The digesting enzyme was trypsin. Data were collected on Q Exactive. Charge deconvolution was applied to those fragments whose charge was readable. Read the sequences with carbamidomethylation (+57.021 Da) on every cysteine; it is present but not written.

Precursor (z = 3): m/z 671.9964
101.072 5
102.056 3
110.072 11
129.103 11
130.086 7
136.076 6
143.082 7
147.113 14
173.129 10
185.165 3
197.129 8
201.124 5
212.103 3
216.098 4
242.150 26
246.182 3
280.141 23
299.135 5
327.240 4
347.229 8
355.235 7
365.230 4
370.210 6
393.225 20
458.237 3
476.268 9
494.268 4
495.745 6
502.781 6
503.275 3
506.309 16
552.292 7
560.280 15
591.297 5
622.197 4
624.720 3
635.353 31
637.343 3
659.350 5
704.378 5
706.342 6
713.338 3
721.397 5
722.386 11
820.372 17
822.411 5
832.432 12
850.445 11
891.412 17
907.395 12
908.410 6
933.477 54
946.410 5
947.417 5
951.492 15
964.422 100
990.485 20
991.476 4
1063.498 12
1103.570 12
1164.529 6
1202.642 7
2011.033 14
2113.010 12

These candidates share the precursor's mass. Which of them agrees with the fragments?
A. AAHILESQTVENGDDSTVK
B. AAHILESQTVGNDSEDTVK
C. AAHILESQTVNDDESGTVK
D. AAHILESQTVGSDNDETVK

Answer: D
Counting the matched b and y ions gives 14 for A, 16 for B, 14 for C and 18 for D.

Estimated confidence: confident
Marked peaks:
101.072 imm. Q
102.056 imm. E
110.072 imm. H
129.103 y1-18
130.086 y1-17
143.082 b2
147.113 y1
173.129 internal-TV-28
201.124 internal-TV
216.098 internal-SQ
246.182 y2
280.141 b3
347.229 y3
365.230 a4
393.225 b4
476.268 y4
506.309 b5
591.297 y5
635.353 b6
704.378 b7-18
722.386 b7
820.372 y7
832.432 b8-18
850.445 b8
907.395 y8
933.477 b9-18
946.410 y9-18
947.417 y9-18 iso1
951.492 b9
964.422 y9
1063.498 y10
1164.529 y11